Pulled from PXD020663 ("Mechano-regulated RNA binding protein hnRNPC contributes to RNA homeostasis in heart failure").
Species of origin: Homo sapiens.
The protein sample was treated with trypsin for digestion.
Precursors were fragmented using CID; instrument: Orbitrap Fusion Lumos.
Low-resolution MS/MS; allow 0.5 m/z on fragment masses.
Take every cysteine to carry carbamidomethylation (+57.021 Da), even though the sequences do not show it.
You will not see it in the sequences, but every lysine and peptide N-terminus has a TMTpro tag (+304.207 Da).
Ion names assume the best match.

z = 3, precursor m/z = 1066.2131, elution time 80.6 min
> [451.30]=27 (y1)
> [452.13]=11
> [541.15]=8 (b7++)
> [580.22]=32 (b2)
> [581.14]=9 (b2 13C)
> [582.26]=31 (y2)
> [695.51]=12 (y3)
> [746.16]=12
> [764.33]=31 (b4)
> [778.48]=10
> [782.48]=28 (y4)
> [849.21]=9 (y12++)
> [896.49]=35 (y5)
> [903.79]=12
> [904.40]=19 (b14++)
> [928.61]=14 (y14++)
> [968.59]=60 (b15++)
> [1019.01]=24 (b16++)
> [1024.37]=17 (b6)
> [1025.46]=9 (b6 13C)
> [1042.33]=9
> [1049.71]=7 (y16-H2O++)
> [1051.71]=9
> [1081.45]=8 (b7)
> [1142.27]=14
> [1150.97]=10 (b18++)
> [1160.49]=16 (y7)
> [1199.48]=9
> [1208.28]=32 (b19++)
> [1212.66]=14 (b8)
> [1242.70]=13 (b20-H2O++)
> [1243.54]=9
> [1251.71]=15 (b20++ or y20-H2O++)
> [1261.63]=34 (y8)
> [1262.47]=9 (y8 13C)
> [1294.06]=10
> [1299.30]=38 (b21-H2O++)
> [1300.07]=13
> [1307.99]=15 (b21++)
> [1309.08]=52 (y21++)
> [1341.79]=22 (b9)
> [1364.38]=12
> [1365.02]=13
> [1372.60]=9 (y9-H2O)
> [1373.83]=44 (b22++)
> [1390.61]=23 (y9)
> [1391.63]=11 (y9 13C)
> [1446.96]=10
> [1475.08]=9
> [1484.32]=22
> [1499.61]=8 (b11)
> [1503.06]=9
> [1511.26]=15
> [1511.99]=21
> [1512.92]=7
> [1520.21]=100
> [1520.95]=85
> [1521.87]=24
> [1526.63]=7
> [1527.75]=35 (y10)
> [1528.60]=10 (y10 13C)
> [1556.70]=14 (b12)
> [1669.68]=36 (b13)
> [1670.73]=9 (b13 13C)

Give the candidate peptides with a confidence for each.
* FQPSFIGMESAGIHETTYNSIMK (firm, 99%)

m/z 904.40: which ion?
The signal at m/z 904.40 corresponds to b14++, namely the first 14 residues (FQPSFIGMESAGIH), charge 2+.